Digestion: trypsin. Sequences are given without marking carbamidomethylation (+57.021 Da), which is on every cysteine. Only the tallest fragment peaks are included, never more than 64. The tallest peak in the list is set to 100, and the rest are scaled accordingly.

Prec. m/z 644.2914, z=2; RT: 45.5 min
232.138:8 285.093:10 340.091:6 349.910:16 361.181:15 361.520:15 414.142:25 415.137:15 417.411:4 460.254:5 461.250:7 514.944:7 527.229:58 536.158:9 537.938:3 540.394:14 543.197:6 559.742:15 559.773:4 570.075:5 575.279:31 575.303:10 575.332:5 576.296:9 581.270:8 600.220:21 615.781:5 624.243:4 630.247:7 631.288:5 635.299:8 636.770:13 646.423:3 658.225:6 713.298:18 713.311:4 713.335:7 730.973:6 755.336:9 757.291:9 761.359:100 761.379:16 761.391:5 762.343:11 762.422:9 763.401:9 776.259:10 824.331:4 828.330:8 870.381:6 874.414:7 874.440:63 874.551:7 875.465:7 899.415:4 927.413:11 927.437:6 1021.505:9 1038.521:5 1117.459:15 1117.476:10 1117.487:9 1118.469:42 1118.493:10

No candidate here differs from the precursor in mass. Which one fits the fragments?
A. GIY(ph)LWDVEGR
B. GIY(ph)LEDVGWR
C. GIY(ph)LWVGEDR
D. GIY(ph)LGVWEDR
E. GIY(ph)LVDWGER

A = GIY(ph)LWDVEGR. b and y ions matched in the spectrum: 13 for A, 7 for B, 8 for C, 6 for D and 8 for E.

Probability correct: 99%
Ion assignments: 232.14 (y2); 361.18 (y3); 414.14 (b3); 460.25 (y4); 527.23 (b4); 543.20 (internal Y(ph)LW); 575.28 (y5); 615.78 (y9²⁺); 635.30 (p-H2O²⁺); 658.23 (internal Y(ph)LWD); 713.31 (b5); 761.36 (y6); 828.33 (b6); 874.44 (y7); 927.41 (b7); 1117.48 (y8)